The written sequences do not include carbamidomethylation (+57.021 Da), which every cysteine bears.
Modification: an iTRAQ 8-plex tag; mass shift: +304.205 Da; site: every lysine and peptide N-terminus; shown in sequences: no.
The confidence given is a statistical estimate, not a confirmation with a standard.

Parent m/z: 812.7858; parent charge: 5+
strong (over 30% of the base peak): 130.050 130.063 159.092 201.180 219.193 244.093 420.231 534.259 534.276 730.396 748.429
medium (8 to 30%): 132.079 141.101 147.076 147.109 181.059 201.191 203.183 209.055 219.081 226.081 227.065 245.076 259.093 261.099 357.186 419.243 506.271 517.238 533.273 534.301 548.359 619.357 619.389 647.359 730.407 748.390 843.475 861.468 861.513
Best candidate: DNLTLWTSDMQGDGEEQNKEALQDVEDENQ
Confidence: 0.60
Runners-up: none close
Fragment ions:
534.276	b(2)
159.092	imm. W
420.231	b(1)
244.093	y(2)-NH3
748.429	b(4)
130.050	y(1)-NH3
647.359	b(3)
619.357	a(3)
843.475	b(5)-H2O
861.513	b(5)
730.407	b(4)-H2O
147.076	y(1)

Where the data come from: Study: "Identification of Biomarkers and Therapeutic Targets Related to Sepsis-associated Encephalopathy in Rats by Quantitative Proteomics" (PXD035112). Sample origin: Rattus norvegicus. The study looks for brain proteins altered in sepsis-associated encephalopathy in a rat model. Rats got cecal ligation and puncture (CLP) or sham surgery, whole brains were taken 24 h later, and pooled brain lysates from both groups were compared by isobaric-labelled quantitative proteomics. The sample: strain: Sprague-Dawley; material: whole brain tissue; time: 24 h after surgery; mixed groups: cecal ligation and puncture sepsis and sham surgery. The protein sample was treated with trypsin for digestion. Recorded on TripleTOF 5600.